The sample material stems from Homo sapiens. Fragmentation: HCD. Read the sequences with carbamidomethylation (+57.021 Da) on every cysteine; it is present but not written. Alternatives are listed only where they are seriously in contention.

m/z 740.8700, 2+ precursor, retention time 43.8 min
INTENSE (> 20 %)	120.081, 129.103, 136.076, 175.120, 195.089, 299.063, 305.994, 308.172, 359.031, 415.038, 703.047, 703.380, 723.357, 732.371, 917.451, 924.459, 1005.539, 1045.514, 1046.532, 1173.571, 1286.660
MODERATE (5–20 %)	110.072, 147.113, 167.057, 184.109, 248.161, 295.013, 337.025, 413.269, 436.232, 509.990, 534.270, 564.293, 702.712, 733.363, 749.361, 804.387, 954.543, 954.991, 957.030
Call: GHLQQGGAPTPFDR (0.99)
Mods: none
Mass error: +2.4 ppm
Explained intensity: 44%
From protein: ATP-dependent 6-phosphofructokinase, liver type (PFKL, P17858)
Residues: 659-672
Protein's organism: Homo sapiens
Assignments: 175.120 [y1+], 534.270 [y4+], 732.371 [y6+], 917.451 [y9+], 1045.514 [y10+], 1173.571 [y11+], 1286.660 [y12+], 195.089 [b2+], 308.172 [b3+], 436.232 [b4+], 564.293 [b5+], 110.072 [immonium H], 120.081 [immonium F]